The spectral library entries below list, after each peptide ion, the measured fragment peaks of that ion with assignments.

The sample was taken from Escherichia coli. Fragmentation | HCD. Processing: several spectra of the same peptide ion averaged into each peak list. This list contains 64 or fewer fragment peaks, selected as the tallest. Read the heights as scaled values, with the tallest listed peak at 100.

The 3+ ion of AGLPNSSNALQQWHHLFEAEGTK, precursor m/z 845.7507
175.120  17%
183.150  23% "int(LP-28)"
184.108  23% "int(PN-28)"
197.129  15%
200.140  8%
201.124  8%
211.144  24% "int(LP)"
212.103  100% "int(PN)"
215.139  14%
219.114  20%
226.119  13%
227.103  14%
229.155  22%
230.115  12%
242.150  27% "b3"
244.130  24% "y5-18^2+"
244.165  27%
299.136  35% "int(PNS)"
305.182  52% "y3"
341.145  10%
341.183  17%
434.225  19% "y4"
505.262  35% "y5"
516.263  12% "y9^2+"
544.298  64%
554.221  16%
571.248  13% "int(PNSSNA)"
634.305  19% "y6"
696.727  20%
733.351  13% "y12-17^2+"
754.358  11%
759.367  20%
759.698  47%
765.372  91% "y20^3+"
781.374  39% "y7"
797.380  25% "y13-17^2+"
805.889  13% "y13^2+"
862.434  28% "y14^2+"
881.941  14%
894.457  36% "y8"
897.949  18% "y15^2+"
954.972  27% "y16^2+"
998.487  35% "y17^2+"
1024.484  9%
1031.516  57% "y9"
1033.506  18%
1042.005  63% "y18^2+"
1044.587  41%
1090.517  21% "y19-17^2+"
1099.028  49% "y19^2+"
1104.515  11%
1138.550  11% "y20-18^2+"
1139.044  19% "y20-17^2+"
1147.557  65% "y20^2+"
1168.574  34% "y10"
1263.585  11%
1354.650  21% "y11"
1482.706  12% "y12"
Match confidence: 99%

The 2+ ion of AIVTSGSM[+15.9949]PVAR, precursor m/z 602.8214
84.081  28%
86.097  30% "immonium L/I"
110.072  11%
124.432  19%
124.437  6%
124.442  29%
124.453  18%
124.462  39%
124.472  46%
124.481  30%
124.489  34%
124.496  16%
124.498  32%
124.506  45%
124.513  22%
124.521  25%
124.527  26%
124.532  11%
124.538  15%
124.547  11%
124.557  7%
124.562  4%
124.568  6%
129.102  100%
136.075  4%
143.118  13%
147.113  5%
157.133  70% "a2"
173.128  13%
175.119  7% "y1"
183.113  4%
185.128  66% "b2"
201.123  17%
284.196  7% "b3"
301.771  17%
301.788  35%
442.277  15% "y4"
669.368  8% "y7-64"
733.365  12% "y7"
756.398  16% "y8-64"
820.396  21% "y8"
857.446  27% "y9-64"
889.371  4%
907.381  37%
921.446  22% "y9"
956.514  10% "y10-64"
1020.512  6% "y10"
Match confidence: 99%

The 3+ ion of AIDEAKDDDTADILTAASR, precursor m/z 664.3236
147.113  4%
157.134  52% "a2"
158.092  4% "y1-17"
173.092  4% "int(TA)"
175.119  15% "y1"
183.149  3%
185.129  20% "b2"
187.072  3% "int(AD)"
187.144  3% "int(LT-28)"
197.129  4% "int(LT-18)"
199.181  3%
200.139  3% "int(AK)"
201.124  11%
211.144  3%
215.139  7% "int(LT)"
217.082  4% "int(DT)"
230.114  3% "int(AAS)"
244.166  8%
245.077  9% "int(DE)"
245.125  6% "y2-17"
262.151  6% "y2"
300.156  10% "b3"
316.114  5% "int(DEA)"
316.161  4% "y3-17"
333.188  16% "y3"
387.151  3%
387.202  3% "y4-17"
404.225  35% "y4"
429.198  4% "b4"
461.247  4%
487.265  4% "y5-18"
488.250  3% "y5-17"
500.236  5% "b5"
505.273  100% "y5"
528.728  3% "b10-18^2+"
537.733  5% "b10^2+"
600.347  9% "y6-18"
618.357  83% "y6"
630.765  8% "b12^2+"
731.442  17% "y7"
743.366  4%
746.373  3% "y14^2+"
761.294  8%
789.289  4%
828.464  3% "y8-18"
832.331  8%
846.471  27% "y8"
858.384  4% "b8"
872.323  4%
890.336  4%
903.922  5% "y17^2+"
917.503  7% "y9"
943.360  3%
962.375  3%
973.411  11% "b9"
1056.448  6% "b10-18"
1058.392  4%
1075.464  3%
1076.400  25%
1145.498  4% "b11"
1242.513  5% "b12-18"
1260.525  55% "b12"
1363.633  4% "y13"
1373.606  4% "b13"
Match confidence: 99%